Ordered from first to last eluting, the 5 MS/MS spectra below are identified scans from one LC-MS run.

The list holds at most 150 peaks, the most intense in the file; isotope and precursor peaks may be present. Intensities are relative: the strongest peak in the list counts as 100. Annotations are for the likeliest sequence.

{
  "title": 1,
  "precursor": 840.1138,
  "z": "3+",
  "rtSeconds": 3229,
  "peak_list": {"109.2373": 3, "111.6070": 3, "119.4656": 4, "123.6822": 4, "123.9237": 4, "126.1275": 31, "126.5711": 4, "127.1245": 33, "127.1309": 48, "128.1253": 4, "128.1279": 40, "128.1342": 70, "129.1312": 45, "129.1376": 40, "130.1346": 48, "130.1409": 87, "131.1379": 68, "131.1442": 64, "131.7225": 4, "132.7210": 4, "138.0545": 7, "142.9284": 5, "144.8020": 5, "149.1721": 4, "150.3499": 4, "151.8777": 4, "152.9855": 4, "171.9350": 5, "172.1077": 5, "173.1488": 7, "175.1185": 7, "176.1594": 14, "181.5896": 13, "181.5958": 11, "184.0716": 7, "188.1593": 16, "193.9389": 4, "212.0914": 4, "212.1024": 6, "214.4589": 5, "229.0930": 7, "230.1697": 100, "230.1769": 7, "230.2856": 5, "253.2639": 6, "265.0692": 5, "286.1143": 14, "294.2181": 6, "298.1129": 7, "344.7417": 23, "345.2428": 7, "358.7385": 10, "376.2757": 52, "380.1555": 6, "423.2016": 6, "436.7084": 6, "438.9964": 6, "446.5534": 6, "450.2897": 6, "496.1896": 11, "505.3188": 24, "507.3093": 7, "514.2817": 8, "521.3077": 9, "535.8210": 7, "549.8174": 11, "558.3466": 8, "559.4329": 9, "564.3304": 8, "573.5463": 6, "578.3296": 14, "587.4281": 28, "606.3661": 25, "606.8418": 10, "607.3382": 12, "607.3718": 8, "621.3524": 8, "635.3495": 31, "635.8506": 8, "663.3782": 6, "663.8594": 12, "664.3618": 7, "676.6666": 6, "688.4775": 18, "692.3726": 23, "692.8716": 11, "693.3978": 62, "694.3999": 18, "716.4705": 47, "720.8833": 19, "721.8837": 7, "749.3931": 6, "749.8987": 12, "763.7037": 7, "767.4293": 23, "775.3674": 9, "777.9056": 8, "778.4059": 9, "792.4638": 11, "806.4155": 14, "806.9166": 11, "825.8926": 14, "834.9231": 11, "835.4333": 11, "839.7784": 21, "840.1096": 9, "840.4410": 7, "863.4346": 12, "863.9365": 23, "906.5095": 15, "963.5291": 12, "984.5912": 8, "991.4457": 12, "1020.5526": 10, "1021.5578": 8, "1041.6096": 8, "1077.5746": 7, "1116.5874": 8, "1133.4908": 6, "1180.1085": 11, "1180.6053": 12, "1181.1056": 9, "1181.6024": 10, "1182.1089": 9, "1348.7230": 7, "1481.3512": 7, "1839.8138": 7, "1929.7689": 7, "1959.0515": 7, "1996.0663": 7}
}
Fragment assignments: 376.28: y1+, 505.32: y2+, 606.37: y3+, 693.40: y4+, 792.46: y5+, 906.51: y7+, 963.53: y8+, 1020.55: y9+, 1077.57: y10+, 587.43: b1+, 294.22: b1++, 716.47: b2+, 358.74: b2++, 984.59: b6+, 1041.61: b7+, 521.31: b7++, 549.82: b8++, 578.33: b9++, 606.84: b10++, 635.35: b11++, 663.86: b12++, 692.37: b13++, 720.88: b14++, 749.39: b15++, 777.91: b16++, 806.42: b17++, 834.92: b18++, 863.43: b19++, 1116.59: y11-H2O+, 559.43: a1+, 688.48: a2+, 839.78: parent+++, 212.10: internal PGG, 229.09: internal GGGG, 230.17: intact tag, 126.13: reporter, 127.12: reporter, 127.13: reporter, 128.13: reporter, 128.13: reporter, 128.13: reporter, 129.13: reporter, 129.14: reporter, 130.13: reporter, 130.14: reporter, 131.14: reporter, 131.14: reporter, 607.34: b10++ isotope, 607.37: y3+ isotope, 635.85: b11++ isotope, 664.36: b12++ isotope, 692.87: b13++ isotope, 694.40: y4+ isotope, 749.90: b15++ isotope, 778.41: b16++ isotope, 806.92: b17++ isotope, 840.11: parent+++ isotope, 840.44: parent+++ 2nd isotope, 863.94: b19++ isotope, 1021.56: y9+ isotope
Suggested sequence: (tmt)-K(tmt)EPGGGGGGGGGGGGGGGGVSTEK(tmt) with an M+1 precursor (almost certain)
Mods: a TMT 6/10/11-plex tag on the N-terminus, a TMT 6/10/11-plex tag on K1 and a TMT 6/10/11-plex tag on K24; Elemental formula: C95[13C]12H176N29[15N]3O37; Bond coverage: 20 of 23; Protein match: Zinc finger protein 503 (ZNF503, F1S2F2); Organism: Sus scrofa; Order taken from the database: P3-G6

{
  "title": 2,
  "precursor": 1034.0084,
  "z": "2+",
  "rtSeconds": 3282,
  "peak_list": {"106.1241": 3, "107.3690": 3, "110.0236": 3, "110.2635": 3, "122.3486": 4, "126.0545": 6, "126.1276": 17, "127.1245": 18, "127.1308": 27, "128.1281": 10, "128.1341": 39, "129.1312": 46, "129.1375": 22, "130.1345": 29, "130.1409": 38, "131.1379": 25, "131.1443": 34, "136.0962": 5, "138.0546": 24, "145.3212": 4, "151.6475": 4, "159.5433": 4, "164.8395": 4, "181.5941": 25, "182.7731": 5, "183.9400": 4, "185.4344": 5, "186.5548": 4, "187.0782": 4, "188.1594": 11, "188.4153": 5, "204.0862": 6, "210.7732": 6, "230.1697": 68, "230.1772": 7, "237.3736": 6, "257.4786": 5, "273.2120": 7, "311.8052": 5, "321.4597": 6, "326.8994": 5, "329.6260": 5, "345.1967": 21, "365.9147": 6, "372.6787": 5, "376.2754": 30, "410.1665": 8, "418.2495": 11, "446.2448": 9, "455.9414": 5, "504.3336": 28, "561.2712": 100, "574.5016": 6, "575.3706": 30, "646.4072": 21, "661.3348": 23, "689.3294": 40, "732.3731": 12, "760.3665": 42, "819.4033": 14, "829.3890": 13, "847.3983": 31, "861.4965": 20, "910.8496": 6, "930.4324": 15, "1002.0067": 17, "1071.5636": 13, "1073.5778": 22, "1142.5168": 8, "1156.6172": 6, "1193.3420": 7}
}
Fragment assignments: 376.28: y1+, 504.33: y2+, 575.37: y3+, 646.41: y4+, 861.50: y6+, 1073.58: y8+, 345.20: b1+, 446.24: b2+, 561.27: b3+, 689.33: b4+, 760.37: b5+, 847.40: b6+, 1156.62: y9-CH4SO+, 829.39: b6-H2O+, 930.43: b7-CH4SO+, 1142.52: b9-CH4SO+, 418.25: a2+, 661.33: a4+, 732.37: a5+, 819.40: a6+, 1002.01: parent-CH4SO++, 230.17: intact tag, 126.13: reporter, 127.12: reporter, 127.13: reporter, 128.13: reporter, 128.13: reporter, 129.13: reporter, 129.14: reporter, 130.13: reporter, 130.14: reporter, 131.14: reporter, 131.14: reporter
Suggested sequence: (tmt)-N(deam)TDQASM(ox)PDNTAAQK(tmt) (almost certain)
Mods: a TMT 6/10/11-plex tag on the N-terminus, deamidation on N1, oxidation on M7 and a TMT 6/10/11-plex tag on K15; Elemental formula: C78[13C]8H141N21[15N]2O33S; Bond coverage: 12 of 14; Order taken from the database: P8-D9, N10-T11

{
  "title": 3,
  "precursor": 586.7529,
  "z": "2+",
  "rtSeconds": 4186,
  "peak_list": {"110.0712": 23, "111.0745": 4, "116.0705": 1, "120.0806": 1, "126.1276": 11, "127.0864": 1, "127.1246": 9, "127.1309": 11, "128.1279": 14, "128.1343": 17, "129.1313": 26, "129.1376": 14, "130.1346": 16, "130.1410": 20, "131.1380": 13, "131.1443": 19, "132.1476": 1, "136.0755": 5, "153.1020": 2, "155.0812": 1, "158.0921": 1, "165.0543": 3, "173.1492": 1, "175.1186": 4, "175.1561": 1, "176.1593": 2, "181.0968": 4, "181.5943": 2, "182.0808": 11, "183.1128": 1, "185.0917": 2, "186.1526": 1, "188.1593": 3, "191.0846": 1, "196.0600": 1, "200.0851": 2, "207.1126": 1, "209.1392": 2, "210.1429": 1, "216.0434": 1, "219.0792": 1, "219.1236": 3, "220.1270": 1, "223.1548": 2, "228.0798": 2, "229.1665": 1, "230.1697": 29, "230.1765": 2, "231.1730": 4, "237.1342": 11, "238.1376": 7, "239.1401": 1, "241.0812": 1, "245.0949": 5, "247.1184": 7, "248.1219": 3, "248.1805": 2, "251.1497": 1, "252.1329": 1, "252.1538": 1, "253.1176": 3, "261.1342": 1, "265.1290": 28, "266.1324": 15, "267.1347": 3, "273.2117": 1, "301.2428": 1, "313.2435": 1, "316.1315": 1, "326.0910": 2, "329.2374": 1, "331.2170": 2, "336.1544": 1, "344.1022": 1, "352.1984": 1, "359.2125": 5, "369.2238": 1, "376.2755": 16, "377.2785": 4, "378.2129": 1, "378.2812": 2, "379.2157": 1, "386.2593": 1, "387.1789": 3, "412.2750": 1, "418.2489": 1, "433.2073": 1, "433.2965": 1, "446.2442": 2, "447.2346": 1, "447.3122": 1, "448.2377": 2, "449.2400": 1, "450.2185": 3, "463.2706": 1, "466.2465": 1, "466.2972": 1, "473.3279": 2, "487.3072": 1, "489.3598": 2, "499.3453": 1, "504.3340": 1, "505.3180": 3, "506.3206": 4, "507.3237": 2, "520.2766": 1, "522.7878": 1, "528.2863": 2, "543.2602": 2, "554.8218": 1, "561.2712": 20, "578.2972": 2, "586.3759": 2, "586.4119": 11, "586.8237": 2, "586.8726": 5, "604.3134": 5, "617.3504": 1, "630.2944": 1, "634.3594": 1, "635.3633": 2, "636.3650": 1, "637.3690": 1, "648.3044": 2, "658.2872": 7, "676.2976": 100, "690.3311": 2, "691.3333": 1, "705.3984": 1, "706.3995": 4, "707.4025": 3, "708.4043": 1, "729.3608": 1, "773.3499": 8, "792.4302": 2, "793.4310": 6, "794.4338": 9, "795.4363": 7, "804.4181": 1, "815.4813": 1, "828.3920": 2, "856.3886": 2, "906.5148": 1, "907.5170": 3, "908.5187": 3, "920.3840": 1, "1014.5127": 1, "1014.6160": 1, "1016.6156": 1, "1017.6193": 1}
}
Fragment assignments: 182.08: y1+, 253.12: y2+, 359.21: b1+, 446.24: b2+, 561.27: b3+, 676.30: b4+, 773.35: b5+, 920.38: b6+, 336.15: y3-CH4SO+, 433.21: y4-CH4SO+, 543.26: b3-H2O+, 658.29: b4-H2O+, 856.39: b6-CH4SO+, 331.22: a1+, 418.25: a2+, 648.30: a4+, 191.08: internal M(ox)A-CO, 219.08: internal M(ox)A, 245.09: internal PM(ox), 316.13: internal PM(ox)A, 136.08: immonium Y, 230.17: intact tag, 126.13: reporter, 127.12: reporter, 127.13: reporter, 128.13: reporter, 128.13: reporter, 129.13: reporter, 129.14: reporter, 130.13: reporter, 130.14: reporter, 131.14: reporter, 131.14: reporter, 132.15: reporter isotope, 231.17: intact tag isotope
Suggested sequence: (tmt)-ESDDPM(ox)AY (almost certain)
Mods: a TMT 6/10/11-plex tag on the N-terminus and oxidation on M6; Elemental formula: C46[13C]4H74N9[15N]O20S; Bond coverage: 7 of 7; Order taken from the database: none

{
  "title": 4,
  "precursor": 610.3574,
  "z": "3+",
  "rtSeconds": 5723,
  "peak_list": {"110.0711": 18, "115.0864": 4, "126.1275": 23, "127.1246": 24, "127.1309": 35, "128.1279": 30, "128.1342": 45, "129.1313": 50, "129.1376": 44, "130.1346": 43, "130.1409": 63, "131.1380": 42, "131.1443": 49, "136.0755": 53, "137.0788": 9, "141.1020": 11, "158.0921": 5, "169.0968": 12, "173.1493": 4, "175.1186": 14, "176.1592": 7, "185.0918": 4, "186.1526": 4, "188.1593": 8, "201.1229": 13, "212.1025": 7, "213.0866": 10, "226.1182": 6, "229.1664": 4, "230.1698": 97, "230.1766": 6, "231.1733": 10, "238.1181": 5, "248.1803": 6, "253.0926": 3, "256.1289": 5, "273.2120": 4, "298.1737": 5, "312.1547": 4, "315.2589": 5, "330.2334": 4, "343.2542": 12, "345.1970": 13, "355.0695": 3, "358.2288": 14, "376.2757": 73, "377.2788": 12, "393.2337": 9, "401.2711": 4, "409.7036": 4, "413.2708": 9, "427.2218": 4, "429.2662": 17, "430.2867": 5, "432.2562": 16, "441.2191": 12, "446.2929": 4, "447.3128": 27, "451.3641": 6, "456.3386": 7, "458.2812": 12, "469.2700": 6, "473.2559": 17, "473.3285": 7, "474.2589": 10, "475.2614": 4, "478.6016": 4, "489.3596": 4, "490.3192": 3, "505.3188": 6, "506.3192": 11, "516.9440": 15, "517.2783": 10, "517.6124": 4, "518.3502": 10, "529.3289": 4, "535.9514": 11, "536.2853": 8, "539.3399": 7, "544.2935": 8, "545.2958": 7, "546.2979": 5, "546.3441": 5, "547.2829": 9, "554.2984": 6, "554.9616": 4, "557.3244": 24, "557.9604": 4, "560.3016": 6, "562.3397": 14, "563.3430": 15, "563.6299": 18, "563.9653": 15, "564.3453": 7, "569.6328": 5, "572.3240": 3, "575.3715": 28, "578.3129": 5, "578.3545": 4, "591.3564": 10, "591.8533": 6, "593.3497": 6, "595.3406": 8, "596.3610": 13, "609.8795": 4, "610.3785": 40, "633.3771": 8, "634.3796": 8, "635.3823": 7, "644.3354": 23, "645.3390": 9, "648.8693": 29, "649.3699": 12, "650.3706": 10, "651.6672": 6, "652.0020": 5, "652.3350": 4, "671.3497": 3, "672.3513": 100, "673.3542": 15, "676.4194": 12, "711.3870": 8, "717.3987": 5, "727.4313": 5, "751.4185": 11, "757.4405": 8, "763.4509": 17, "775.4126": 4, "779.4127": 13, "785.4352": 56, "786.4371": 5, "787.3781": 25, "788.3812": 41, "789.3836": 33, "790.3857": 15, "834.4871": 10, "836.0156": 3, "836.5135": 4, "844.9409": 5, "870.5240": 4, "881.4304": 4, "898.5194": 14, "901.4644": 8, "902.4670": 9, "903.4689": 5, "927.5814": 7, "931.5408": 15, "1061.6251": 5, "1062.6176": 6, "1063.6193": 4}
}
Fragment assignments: 376.28: y1+, 447.31: y2+, 518.35: y3+, 575.37: y4+, 676.42: y5+, 763.45: y6+, 834.49: y7+, 931.54: y8+, 358.23: b2+, 429.27: b3+, 557.32: b4+, 672.35: b5+, 785.44: b6+, 898.52: b7+, 430.29: y2-NH3+, 330.23: a2+, 401.27: a3+, 529.33: a4+, 757.44: a6+, 870.52: a7+, 238.12: internal PAS-H2O, 256.13: internal PAS, 230.17: intact tag, 126.13: reporter, 127.12: reporter, 127.13: reporter, 128.13: reporter, 128.13: reporter, 129.13: reporter, 129.14: reporter, 130.13: reporter, 130.14: reporter, 131.14: reporter, 131.14: reporter, 231.17: intact tag isotope, 377.28: y1+ isotope, 673.35: b5+ isotope, 786.44: b6+ isotope
Suggested sequence: (tmt)-GAAQN(deam)IIPASTGAAK(tmt) (almost certain)
Mods: a TMT 6/10/11-plex tag on the N-terminus, deamidation on N5 and a TMT 6/10/11-plex tag on K15; Elemental formula: C74[13C]8H139N19[15N]2O25; Bond coverage: 13 of 14; Order taken from the database: G1-A2

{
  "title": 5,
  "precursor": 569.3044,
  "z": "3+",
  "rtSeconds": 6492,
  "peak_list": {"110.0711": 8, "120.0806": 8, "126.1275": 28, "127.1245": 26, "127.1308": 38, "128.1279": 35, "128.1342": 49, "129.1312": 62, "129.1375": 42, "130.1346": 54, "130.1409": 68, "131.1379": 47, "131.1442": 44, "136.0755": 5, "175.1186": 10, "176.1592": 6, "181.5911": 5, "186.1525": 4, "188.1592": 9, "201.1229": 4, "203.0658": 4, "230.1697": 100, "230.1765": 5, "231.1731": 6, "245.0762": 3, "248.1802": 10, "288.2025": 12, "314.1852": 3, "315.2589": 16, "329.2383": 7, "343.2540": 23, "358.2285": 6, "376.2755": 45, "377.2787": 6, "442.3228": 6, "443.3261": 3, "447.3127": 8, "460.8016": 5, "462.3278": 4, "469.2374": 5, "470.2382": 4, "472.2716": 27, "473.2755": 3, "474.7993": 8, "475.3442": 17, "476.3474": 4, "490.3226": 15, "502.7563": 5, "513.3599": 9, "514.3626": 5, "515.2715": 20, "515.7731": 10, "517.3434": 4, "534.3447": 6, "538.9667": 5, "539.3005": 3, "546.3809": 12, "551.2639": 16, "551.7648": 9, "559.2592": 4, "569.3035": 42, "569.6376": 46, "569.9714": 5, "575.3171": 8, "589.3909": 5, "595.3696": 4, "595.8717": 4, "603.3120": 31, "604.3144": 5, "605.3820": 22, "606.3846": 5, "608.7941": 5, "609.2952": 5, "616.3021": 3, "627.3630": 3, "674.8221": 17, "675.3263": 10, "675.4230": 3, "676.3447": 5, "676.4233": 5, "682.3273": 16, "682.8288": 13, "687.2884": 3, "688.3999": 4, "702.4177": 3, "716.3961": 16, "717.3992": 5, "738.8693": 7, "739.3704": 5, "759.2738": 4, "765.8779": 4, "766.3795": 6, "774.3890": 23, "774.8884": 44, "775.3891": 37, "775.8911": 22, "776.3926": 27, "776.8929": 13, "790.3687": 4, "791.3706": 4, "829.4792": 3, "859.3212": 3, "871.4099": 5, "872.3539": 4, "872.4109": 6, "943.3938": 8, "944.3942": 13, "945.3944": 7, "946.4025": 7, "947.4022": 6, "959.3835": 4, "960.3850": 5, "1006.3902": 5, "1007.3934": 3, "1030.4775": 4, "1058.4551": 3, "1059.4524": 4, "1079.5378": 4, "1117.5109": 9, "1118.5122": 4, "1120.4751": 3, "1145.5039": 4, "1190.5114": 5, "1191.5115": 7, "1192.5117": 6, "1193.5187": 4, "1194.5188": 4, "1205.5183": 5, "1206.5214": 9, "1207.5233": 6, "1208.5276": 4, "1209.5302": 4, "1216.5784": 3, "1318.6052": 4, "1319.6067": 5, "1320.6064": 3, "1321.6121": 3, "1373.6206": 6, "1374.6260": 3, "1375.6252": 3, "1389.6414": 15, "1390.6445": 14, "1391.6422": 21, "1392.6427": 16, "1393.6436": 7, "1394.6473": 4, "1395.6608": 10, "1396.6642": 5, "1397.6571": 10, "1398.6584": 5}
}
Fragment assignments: 376.28: y1+, 447.31: y2+, 534.34: y3+, 605.38: y4+, 1030.48: y8+, 1117.51: y9+, 559.26: y9++, 1216.58: y10+, 608.79: y10++, 682.33: y11++, 343.25: b1+, 490.32: b2+, 589.39: b3+, 676.42: b4+, 315.26: a1+, 462.33: a2+, 569.30: parent+++, 120.08: immonium F, 230.17: intact tag, 126.13: reporter, 127.12: reporter, 127.13: reporter, 128.13: reporter, 128.13: reporter, 129.13: reporter, 129.14: reporter, 130.13: reporter, 130.14: reporter, 131.14: reporter, 131.14: reporter, 231.17: intact tag isotope, 377.28: y1+ isotope, 569.64: parent+++ isotope, 569.97: parent+++ 2nd isotope, 606.38: y4+ isotope, 609.30: y10++ isotope, 682.83: y11++ isotope, 1118.51: y9+ isotope
Suggested sequence: (tmt)-LFVSGAC(cam)DASAK(tmt) and a sodium ion in place of a proton (+21.982 Da), position not fixed by the fragments (highly likely)
Protein match: Guanine nucleotide binding protein (G protein), beta polypeptide 1 (GNB1, A0A0B8RZJ8); Organism: Sus scrofa

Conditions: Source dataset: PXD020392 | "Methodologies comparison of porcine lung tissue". Origin (species): Sus scrofa domesticus. Conditions of this sample: material: lung tissue; tmt mix: control and hydrogen sulfide inhalation lung samples; fraction: fraction 4. The protease here was trypsin. The measurements used Orbitrap Fusion Lumos as the mass spectrometer and HCD for fragmentation.